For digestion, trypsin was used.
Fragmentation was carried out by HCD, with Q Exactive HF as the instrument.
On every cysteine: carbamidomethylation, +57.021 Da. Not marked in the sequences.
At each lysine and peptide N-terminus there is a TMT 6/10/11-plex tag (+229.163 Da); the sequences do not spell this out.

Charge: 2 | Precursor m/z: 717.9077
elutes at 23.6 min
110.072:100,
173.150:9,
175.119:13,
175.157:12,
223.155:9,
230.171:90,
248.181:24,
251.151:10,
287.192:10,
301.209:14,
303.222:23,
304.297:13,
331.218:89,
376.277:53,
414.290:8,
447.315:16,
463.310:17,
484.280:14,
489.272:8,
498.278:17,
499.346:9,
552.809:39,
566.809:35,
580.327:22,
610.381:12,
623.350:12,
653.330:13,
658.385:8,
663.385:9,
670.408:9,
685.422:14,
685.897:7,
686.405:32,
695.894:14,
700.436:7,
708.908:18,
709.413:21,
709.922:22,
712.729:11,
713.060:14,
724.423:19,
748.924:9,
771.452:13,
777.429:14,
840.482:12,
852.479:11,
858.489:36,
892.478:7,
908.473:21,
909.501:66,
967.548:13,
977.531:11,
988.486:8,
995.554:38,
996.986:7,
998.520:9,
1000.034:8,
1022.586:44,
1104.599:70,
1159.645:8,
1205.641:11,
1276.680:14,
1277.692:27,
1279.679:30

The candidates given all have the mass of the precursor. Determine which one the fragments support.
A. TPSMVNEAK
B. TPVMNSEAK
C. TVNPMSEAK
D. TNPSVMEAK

B. Matched b and y ions by option: 6 for A, 10 for B, 7 for C and 6 for D.

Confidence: 0.99
Fragment ions: intact tag = 230.171 | a1 = 303.222 | b1 = 331.218 | y1 = 376.277 | y2 = 447.315 | a3 = 499.346 | y8^2 = 552.809 | b4 = 658.385 | y4 = 663.385 | parent-H2O^2 = 708.908 | parent-H2O^2+i = 709.413 | y5 = 777.429 | y6 = 908.473 | b7 = 988.486 | y8 = 1104.599
Probably mixed in: AIQGATSHHLGQNFSK (3+), giving b2 = 414.290 | y2 = 463.310 | y3 = 610.381 | b5 = 670.408 | y4 = 724.423 | y5 = 852.479 | b7 = 858.489 | y6 = 909.501 | b8 = 995.554 | y7 = 1022.586 | y8 = 1159.645